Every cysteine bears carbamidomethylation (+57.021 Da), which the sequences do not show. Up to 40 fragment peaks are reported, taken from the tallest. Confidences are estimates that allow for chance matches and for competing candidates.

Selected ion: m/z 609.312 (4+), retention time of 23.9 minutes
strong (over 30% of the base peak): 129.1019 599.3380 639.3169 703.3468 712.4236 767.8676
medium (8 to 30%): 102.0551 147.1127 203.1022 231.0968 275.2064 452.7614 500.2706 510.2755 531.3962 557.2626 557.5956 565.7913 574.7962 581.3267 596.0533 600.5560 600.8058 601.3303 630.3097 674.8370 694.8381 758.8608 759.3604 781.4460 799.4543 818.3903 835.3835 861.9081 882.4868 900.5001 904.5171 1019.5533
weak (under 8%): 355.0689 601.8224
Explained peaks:
147.1127 → y1
275.2064 → y2
531.3962 → y4
904.5171 → y8
452.7614 → y8 2+
1019.5533 → y9
510.2755 → y9 2+
574.7962 → y10 2+
639.3169 → y11 2+
674.8370 → y12 2+
703.3468 → y13 2+
767.8676 → y14 2+
818.3903 → y15 2+
861.9081 → y16 2+
500.2706 → b4
599.3380 → b5
712.4236 → b6
799.4543 → b7
900.5001 → b8
129.1019 → y1-H2O
565.7913 → y10-H2O 2+
630.3097 → y11-H2O 2+
694.8381 → y13-NH3 2+
758.8608 → y14-H2O 2+
759.3604 → y14-NH3 2+
581.3267 → b5-H2O
781.4460 → b7-H2O
882.4868 → b8-H2O
203.1022 → int. TE-CO
231.0968 → int. TE
102.0551 → immonium E
Leading candidate: KLEEVLSTEGAEEN(deam)GNSDKKKK, 0.99
Mods: deamidation on N14; Molecular formula: C101H172N28O41; Monoisotopic mass: 2433.2235 Da; Species: Homo sapiens; Neutral mass: 2433.219 Da

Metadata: Sample source (organism): Homo sapiens. Conditions of this sample: extract: whole proteome; method: triplex SILAC (light/medium/heavy), basic reversed-phase fractionation, Q Exactive; silac mix: light lenalidomide 1 uM, medium lenalidomide 10 uM, heavy DMSO; fraction: 12. Protein cleavage by trypsin. For these spectra the fragmentation method was HCD.